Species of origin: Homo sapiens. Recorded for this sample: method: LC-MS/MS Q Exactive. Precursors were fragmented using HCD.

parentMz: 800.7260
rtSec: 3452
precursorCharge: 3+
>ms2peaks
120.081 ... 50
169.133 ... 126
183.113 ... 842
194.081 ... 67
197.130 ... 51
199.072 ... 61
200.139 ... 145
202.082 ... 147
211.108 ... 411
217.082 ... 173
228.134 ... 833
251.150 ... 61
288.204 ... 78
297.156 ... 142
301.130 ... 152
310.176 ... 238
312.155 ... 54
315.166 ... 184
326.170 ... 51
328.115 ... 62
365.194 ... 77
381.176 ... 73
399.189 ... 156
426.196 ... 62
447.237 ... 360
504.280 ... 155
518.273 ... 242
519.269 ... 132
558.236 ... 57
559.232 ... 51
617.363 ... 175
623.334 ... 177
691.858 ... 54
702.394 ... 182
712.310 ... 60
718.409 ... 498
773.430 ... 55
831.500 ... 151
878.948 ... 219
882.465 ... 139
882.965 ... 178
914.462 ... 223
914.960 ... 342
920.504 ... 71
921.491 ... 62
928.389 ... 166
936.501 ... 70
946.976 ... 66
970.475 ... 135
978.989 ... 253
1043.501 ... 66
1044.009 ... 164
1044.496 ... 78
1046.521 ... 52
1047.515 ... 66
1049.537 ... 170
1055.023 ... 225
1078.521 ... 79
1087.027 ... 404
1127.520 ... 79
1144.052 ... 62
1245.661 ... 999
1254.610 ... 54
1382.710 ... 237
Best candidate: LNSEEAM(ox)NLHPVEFAALAHYK, probability 99%
Molecular formula: C107H162N28O33S
Share of listed intensity explained: 70%
Bonds covered: 16 of 20
Species: Homo sapiens
Neutral mass: 2399.156 Da
Stretches of unproven order: M7-L9, P11-V12, A16-L17
Identified fragments: immonium F 120.081, internal-PV-28 169.133, internal-PV 197.130, internal-SE-18 199.072, a2 200.139, internal-NS 202.082, b2-17 211.108, internal-SE 217.082, b2 228.134, internal-LH 251.150, b3-18 297.156, internal-HY 301.130, y2 310.176, b3 315.166, internal-PVE 326.170, internal-NLH 365.194, b4-18 426.196, y3 447.237, y4 518.273, y11(2+) 623.334, y12(2+) 691.858, y6 702.394, y7 773.430, y15(2+) 878.948, y16-64(2+) 882.465, y16-64(2+)+i 882.965, y16(2+) 914.462, y16(2+)+i 914.960, y8 920.504, y17-17(2+) 970.475, y17(2+) 978.989, y18(2+) 1043.501, y9 1049.537, y19-64(2+) 1055.023, y19-17(2+) 1078.521, y19(2+) 1087.027, b20(2+) 1127.520, y20(2+) 1144.052, y11 1245.661, y12 1382.710